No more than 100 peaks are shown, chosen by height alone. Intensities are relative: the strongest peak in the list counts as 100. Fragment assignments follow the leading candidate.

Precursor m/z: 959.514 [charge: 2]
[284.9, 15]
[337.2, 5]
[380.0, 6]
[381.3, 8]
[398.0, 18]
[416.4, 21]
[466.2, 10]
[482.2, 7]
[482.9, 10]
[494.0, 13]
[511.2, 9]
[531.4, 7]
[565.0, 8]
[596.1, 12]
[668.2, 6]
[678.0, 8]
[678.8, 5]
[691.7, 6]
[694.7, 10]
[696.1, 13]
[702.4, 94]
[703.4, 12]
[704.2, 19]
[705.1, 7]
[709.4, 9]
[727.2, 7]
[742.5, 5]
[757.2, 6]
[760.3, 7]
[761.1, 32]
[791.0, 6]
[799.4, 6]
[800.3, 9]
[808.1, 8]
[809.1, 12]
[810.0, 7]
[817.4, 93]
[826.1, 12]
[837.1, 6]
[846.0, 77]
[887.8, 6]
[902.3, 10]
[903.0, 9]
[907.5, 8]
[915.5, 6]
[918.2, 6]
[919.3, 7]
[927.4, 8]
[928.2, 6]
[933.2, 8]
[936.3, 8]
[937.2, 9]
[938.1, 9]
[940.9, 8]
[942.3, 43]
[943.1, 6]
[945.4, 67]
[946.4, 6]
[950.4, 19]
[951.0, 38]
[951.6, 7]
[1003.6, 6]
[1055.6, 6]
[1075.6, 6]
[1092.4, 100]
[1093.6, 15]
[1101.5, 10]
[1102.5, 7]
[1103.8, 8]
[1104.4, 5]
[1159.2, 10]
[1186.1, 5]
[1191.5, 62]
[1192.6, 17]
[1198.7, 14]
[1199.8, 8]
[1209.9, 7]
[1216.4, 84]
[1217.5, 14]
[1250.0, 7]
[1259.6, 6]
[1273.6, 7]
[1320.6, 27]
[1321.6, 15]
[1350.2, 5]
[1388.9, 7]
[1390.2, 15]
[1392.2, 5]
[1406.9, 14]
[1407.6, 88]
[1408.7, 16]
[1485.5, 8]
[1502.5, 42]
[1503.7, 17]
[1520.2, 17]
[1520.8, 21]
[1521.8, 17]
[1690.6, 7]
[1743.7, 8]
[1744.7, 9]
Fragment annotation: 284.9 (b(3)), 380.0 (b(4)-H2O), 381.3 (b(4)-NH3), 398.0 (b(4)), 416.4 (y(3)), 511.2 (b(5)), 531.4 (y(4)), 596.1 (y(10)^2), 702.4 (y(6)), 703.4 (y(6)+i), 704.2 (y(12)^2), 709.4 (b(7)-H2O), 727.2 (b(7)), 761.1 (y(13)^2), 800.3 (y(7)-NH3), 817.4 (y(7)), 846.0 (y(15)^2), 902.3 (y(16)^2), 927.4 (y(8)-H2O), 945.4 (y(8)), 946.4 (y(8)+i), 950.4 (p-H2O^2), 1092.4 (y(9)), 1093.6 (y(9)+i), 1101.5 (b(10)), 1102.5 (b(10)+i), 1191.5 (y(10)), 1192.6 (y(10)+i), 1216.4 (b(11)), 1217.5 (b(11)+i), 1273.6 (b(12)), 1320.6 (y(11)), 1321.6 (y(11)+i), 1407.6 (y(12)), 1408.7 (y(12)+i), 1485.5 (b(14)-NH3), 1502.5 (b(14)), 1503.7 (b(14)+i), 1520.8 (y(13)), 1521.8 (y(13)+i), 1743.7 (b(16)), 1744.7 (b(16)+i)
Proposed peptide: NLGLISEVFKDGNDLQR (0.99)
Molecular formula: C83H136N24O28
Calculated monoisotopic mass: 1916.9956 Da
Share of listed intensity explained: 68%
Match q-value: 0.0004
From protein: Amidophosphoribosyltransferase (purF, A0A2T5IIH2)
Protein's organism: Trichococcus patagoniensis
Order not shown by the fragments: L15-Q16

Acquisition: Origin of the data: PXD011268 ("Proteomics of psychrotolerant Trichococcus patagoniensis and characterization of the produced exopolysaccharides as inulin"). In terms of species, the sample is from Trichococcus patagoniensis. Conditions of this sample: strain: DSM 18806T; material: cells; treatment: growth at 0 °C; extract: French press lysate, in-gel tryptic digest; fraction: gel slice b. The enzyme used for digestion was trypsin. Data were collected with CID fragmentation on LTQ Orbitrap. MS2 resolution: low (0.5 m/z tolerance).